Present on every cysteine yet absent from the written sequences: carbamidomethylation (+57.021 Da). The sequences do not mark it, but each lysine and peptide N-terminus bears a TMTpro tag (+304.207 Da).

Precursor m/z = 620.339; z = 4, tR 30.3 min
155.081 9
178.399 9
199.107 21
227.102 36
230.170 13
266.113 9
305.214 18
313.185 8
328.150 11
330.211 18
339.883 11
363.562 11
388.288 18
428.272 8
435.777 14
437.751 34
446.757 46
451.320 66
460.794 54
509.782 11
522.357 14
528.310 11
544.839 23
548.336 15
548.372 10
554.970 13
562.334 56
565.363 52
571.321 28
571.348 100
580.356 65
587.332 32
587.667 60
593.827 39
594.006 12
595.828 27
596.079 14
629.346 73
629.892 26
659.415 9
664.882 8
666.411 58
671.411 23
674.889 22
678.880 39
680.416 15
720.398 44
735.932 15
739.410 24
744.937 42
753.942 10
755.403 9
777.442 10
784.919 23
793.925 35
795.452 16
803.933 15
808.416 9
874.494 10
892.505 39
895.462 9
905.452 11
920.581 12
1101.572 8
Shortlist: {"NKS(+79.97)PAAVTEPETNK": "almost certain, 99%"}
Backbone bonds with an ion: 9 of 13
From protein: Katanin p60 ATPase-containing subunit A1 (KATNA1, O75449)
Taxon: Homo sapiens
Matched peaks:
155.081 9 ?
178.399 9 ?
199.107 21 int. EP-CO
227.102 36 int. EP
230.170 13 ?
266.113 9 ?
305.214 18 cleaved tag
313.185 8 ?
328.150 11 int. TEP
330.211 18 ?
339.883 11 ?
363.562 11 ?
388.288 18 ?
428.272 8 ?
435.777 14 ?
437.751 34 y(5)-H2O^2+
446.757 46 y(5)^2+
451.320 66 y(1)
460.794 54 b(3)-H3PO4^2+
509.782 11 b(3)^2+
522.357 14 ?
528.310 11 ?
544.839 23 b(5)-H3PO4^2+
548.336 15 y(2)-NH3
548.372 10 ?
554.970 13 ?
562.334 56 ?
565.363 52 y(2)
571.321 28 ?
571.348 100 ?
580.356 65 b(6)-H3PO4^2+
587.332 32 ?
587.667 60 ?
593.827 39 b(5)^2+
594.006 12 ?
595.828 27 ?
596.079 14 ?
629.346 73 b(6)^2+
629.892 26 b(7)-H3PO4^2+
659.415 9 ?
664.882 8 ?
666.411 58 y(3)
671.411 23 ?
674.889 22 ?
678.880 39 b(7)^2+
680.416 15 b(8)-H3PO4^2+
720.398 44 b(8)-H2O^2+
735.932 15 ?
739.410 24 ?
744.937 42 b(9)-H3PO4^2+
753.942 10 ?
755.403 9 ?
777.442 10 y(4)-H2O
784.919 23 b(9)-H2O^2+
793.925 35 b(9)^2+
795.452 16 y(4)
803.933 15 ?
808.416 9 ?
874.494 10 y(5)-H2O
892.505 39 y(5)
895.462 9 ?
905.452 11 ?
920.581 12 b(3)-H3PO4
1101.572 8 ?

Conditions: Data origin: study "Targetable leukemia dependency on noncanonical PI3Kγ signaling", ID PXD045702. Organism(s): Homo sapiens. Experimental condition: extract: phosphopeptide enrichment (Fe-NTA). Cleaved with trypsin. Acquisition details: instrument Orbitrap Fusion Lumos, fragmentation HCD.